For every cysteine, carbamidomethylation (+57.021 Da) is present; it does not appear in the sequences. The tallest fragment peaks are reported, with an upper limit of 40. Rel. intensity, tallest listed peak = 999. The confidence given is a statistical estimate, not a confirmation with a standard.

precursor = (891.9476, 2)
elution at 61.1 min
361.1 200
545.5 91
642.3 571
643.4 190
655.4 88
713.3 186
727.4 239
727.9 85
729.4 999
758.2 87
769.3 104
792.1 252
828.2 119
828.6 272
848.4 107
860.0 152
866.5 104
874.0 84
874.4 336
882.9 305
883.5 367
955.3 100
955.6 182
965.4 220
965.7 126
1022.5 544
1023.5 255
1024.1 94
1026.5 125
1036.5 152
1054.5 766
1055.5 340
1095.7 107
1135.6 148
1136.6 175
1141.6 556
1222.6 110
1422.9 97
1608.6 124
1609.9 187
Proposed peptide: SIEGSSSLGHVSPALADR
Confidence: 99%
Not ruled out: -
Modifications: none
Monoisotopic mass: 1781.8908 Da
Bonds covered: 13 of 17
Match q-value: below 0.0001
From protein: cGMP-dependent protein kinase (AB1Y20_006698, A0AB34J133)
Protein positions: 252-269
Organism: Prymnesium parvum
Residues whose order the peaks leave open: G4-S6, A14-L15, A16-D17
Assigned peaks: y3 (361.1); y5 (545.5); y6 (642.3); y6 M+1 (643.4); y13^2+ or b14^2+ (655.4); y15^2+ (727.4); y7 (729.4); y16^2+ (792.1); y8 (828.6); y17^2+ (848.4); precursor-H2O^2+ (882.9); b10 (955.6); y9 (965.4); y10 (1022.5); y10 M+1 (1023.5); a11 (1026.5); b11-H2O (1036.5); b11 (1054.5); b11 M+1 (1055.5); y11 (1135.6); b12 (1141.6); y12 (1222.6); b15 (1422.9); b17 (1608.6)

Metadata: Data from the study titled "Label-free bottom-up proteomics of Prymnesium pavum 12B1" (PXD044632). The sample derives from Prymnesium parvum. Conditions of this sample: strain: 12B1; material: lyophilized cell pellet; extract: tryptic peptides (urea/SDS lysate). Protease for the digest: trypsin. The mass spectrometer used was Orbitrap Fusion, with CID as the fragmentation method. Fragments were measured at unit resolution, so match them within 0.5 m/z.